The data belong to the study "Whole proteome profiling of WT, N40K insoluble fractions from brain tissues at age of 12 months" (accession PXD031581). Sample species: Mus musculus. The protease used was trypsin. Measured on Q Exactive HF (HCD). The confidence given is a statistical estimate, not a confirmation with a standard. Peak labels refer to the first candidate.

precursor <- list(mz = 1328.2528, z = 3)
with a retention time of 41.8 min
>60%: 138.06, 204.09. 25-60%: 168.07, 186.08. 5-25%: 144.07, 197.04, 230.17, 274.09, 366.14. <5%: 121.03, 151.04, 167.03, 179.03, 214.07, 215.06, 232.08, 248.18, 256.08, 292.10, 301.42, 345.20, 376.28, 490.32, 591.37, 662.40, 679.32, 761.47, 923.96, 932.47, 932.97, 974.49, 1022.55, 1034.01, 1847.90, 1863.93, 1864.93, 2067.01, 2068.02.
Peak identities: 376.28 is y(1), 490.32 is y(2), 591.37 is y(3), 662.40 is y(4), 761.47 is y(5), 1022.55 is y(7), 345.20 is b(1), 679.32 is b(4), 138.06 is HexNAc fragment oxonium, 144.07 is HexNAc fragment oxonium, 168.07 is HexNAc-2H2O oxonium, 186.08 is HexNAc-H2O oxonium, 204.09 is HexNAc oxonium, 366.14 is HexHexNAc oxonium, 932.47 is Y0^2, 1034.01 is Y1^2, 1863.93 is Y0, 2067.01 is Y1, 230.17 is tag ion, 932.97 is Y0^2+i, 1864.93 is Y0+i, 2068.02 is Y1+i
Interpretation: (tmt)-DYGNYTC(cam)VATNK(tmt) plus an N-glycan near 2118 Da; its composition is open, taking the precursor as the M+1 isotope peak - 90%